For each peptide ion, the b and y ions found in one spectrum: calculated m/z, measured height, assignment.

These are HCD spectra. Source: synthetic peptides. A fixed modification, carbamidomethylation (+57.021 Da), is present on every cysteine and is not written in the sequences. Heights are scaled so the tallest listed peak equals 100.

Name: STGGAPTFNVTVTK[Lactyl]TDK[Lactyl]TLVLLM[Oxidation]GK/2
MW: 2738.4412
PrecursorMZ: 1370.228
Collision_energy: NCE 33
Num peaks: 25
147.113 8 y1
189.087 3 b2
204.134 22 y2
303.130 10 b4
351.170 74 y3
374.167 28 b5
464.254 60 y4
572.267 8 b7
577.338 100 y5
676.406 46 y6
719.336 7 b8
789.490 18 y7
833.379 6 b9
890.538 24 y8
932.447 22 b10
1033.495 6 b11
1090.654 19 y9
1132.563 9 b12
1205.681 19 y10
1306.729 30 y11
1506.845 18 y12
1607.892 42 y13
1706.961 16 y14
1808.009 29 y15
1907.077 4 y16

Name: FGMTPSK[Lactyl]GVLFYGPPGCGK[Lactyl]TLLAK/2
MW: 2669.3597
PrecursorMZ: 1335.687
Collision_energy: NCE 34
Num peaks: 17
147.113 9 y1
205.097 10 b2
218.150 16 y2
331.234 9 y3
336.138 9 b3
437.185 9 b4
444.318 10 y4
534.238 4 b5
545.366 16 y5
745.482 6 y6
802.503 15 y7
821.386 6 b7
878.408 7 b8
977.476 8 b9
1019.555 8 y9
1270.682 100 y12
1849.988 4 y17

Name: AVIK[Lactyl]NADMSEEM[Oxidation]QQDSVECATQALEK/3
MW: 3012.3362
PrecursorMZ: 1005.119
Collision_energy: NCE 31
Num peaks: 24
147.113 52 y1
171.113 36 b2
276.155 46 y2
284.197 34 b3
389.239 67 y3
460.277 100 y4
460.729 3 y8^2
484.313 37 b4
566.271 3 b10^2
588.335 53 y5
598.356 15 b5
669.393 42 b6
689.383 60 y6
760.420 26 y7
768.339 11 b13^2
784.420 38 b7
803.872 9 y14^2
915.460 39 b8
933.398 8 b16^2
941.911 8 y16^2
982.932 2 b17^2
1131.535 38 b10
1407.613 6 b12
1434.123 2 b25^2

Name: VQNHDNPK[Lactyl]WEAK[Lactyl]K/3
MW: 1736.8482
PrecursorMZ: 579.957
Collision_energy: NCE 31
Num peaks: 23
147.113 32 y1
228.134 5 b2
347.229 25 y2
354.657 1 b6^2
367.198 9 y5^2
403.183 1 b7^2
418.266 38 y3
479.236 8 b4
503.241 14 b8^2
515.782 21 y7^2
547.309 52 y4
594.263 18 b5
696.321 1 b11^2
708.306 48 b6
733.388 100 y5
755.868 6 y11^2
805.359 28 b7
819.897 4 y12^2
933.504 19 y6
1005.475 14 b8
1144.600 3 y8
1191.554 2 b9
1259.627 1 y9

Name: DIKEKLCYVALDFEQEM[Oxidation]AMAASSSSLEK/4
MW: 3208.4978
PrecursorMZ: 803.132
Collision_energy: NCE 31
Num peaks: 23
147.113 24 y1
229.118 12 b2
276.155 24 y2
357.213 2 b3
389.239 11 y3
445.244 9 b11^3
476.271 15 y4
563.304 21 y5
650.336 22 y6
661.324 8 b16^3
710.336 6 b17^3
727.435 1 b6
737.368 93 y7
801.374 1 b20^3
808.405 100 y8
862.932 10 b14^2
879.442 35 y9
881.387 5 y16^2
887.466 8 b7
926.961 6 b15^2
995.443 6 y18^2
1065.000 2 b17^2
1080.495 2 y20^2

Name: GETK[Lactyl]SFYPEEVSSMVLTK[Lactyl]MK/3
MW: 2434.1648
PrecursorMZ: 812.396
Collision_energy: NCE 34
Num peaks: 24
147.113 22 y1
187.071 18 b2
278.153 33 y2
288.119 8 b3
288.137 2 b5^2
478.269 61 y3
488.235 9 b4
575.267 7 b5
579.317 94 y4
620.772 2 b10^2
692.401 100 y5
722.336 15 b6
775.894 9 y13^2
791.470 82 y6
885.399 39 b7
922.510 41 y7
1009.542 47 y8
1096.574 86 y9
1111.494 8 b9
1195.642 21 y10
1240.537 17 b10
1324.685 13 y11
1453.728 9 y12
1550.780 8 y13

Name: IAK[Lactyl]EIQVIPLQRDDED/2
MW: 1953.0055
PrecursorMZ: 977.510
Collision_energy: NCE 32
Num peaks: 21
134.045 1 y1
185.128 6 b2
385.245 32 b3
494.223 5 y8^2
514.287 40 b4
627.371 12 b5
649.242 9 y5
664.328 1 y11^2
720.870 1 y12^2
755.430 9 b6
777.301 2 y6
854.498 18 b7
890.385 4 y7
967.582 1 b8
987.438 100 y8
1064.635 1 b9
1100.522 31 y9
1199.590 19 y10
1327.649 18 y11
1440.733 11 y12
1569.776 8 y13

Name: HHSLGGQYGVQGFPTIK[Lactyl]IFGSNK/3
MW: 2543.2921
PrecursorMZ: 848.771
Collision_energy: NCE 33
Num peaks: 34
147.113 6 y1
261.156 8 y2
275.125 21 b2
348.188 4 y3
359.175 20 b7^2
362.157 4 b3
405.209 21 y4
440.707 14 b8^2
469.217 54 b9^2
475.241 5 b4
518.752 9 b10^2
532.263 4 b5
552.278 38 y5
582.781 12 b11^2
588.835 23 y10^2
589.284 7 b6
611.292 30 b12^2
662.369 3 y11^2
665.362 30 y6
684.826 5 b13^2
717.343 42 b7
865.478 29 y7
880.406 18 b8
937.427 55 b9
978.562 11 y8
1036.496 39 b10
1079.609 12 y9
1164.554 5 b11
1176.662 100 y10
1221.576 14 b12
1323.731 5 y11
1368.644 16 b13
1380.752 16 y12
1508.811 5 y13

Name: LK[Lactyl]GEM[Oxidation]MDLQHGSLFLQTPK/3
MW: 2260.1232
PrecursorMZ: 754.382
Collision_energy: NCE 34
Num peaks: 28
147.113 19 y1
244.166 100 y2
314.207 48 b2
345.213 30 y3
371.229 10 b3
447.191 2 b7^2
473.272 9 y4
564.314 15 y10^2
586.356 14 y5
647.307 5 b5
684.885 4 y12^2
708.318 7 b12^2
733.424 9 y6
742.399 3 y13^2
807.919 6 y14^2
846.508 5 y7
881.437 9 y15^2
893.374 5 b7
933.540 6 y8
945.958 3 y16^2
974.469 34 y17^2
990.562 51 y9
1074.527 15 y18^2
1127.621 40 y10
1134.517 4 b9
1255.679 11 y11
1368.763 5 y12
1483.790 6 y13

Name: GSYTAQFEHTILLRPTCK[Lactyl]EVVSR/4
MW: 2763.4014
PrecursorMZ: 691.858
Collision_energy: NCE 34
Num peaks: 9
145.061 63 b2
175.119 100 y1
308.124 12 b3
361.219 11 y3
409.172 18 b4
460.288 39 y4
589.330 13 y5
789.446 14 y6
1235.569 15 b11

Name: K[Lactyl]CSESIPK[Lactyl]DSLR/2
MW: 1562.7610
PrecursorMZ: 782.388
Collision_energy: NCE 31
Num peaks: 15
175.119 9 y1
288.203 1 y2
375.235 16 y3
394.219 2 y6^2
437.702 1 b7^2
448.186 1 b3
490.262 5 y4
494.277 1 y8^2
690.378 3 y5
787.431 100 y6
874.398 1 b7
900.515 10 y7
987.547 23 y8
1116.589 10 y9
1203.622 43 y10

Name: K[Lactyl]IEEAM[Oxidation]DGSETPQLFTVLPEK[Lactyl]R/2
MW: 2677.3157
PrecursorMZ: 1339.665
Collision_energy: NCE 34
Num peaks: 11
175.119 49 y1
314.207 15 b2
375.235 42 y2
443.250 13 b3
601.330 100 y4
714.414 51 y5
813.483 9 y6
914.531 42 y7
1061.599 25 y8
1399.794 54 y11
1500.842 11 y12

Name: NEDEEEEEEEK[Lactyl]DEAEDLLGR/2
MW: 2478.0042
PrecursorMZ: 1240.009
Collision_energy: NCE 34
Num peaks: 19
175.119 39 y1
232.140 97 y2
244.093 68 b2
345.224 63 y3
359.120 47 b3
458.309 95 y4
488.162 34 b4
573.336 63 y5
617.205 33 b5
702.378 46 y6
746.247 15 b6
773.415 57 y7
902.458 75 y8
1017.485 100 y9
1217.601 70 y10
1346.643 46 y11
1475.686 49 y12
1604.729 37 y13
1733.771 20 y14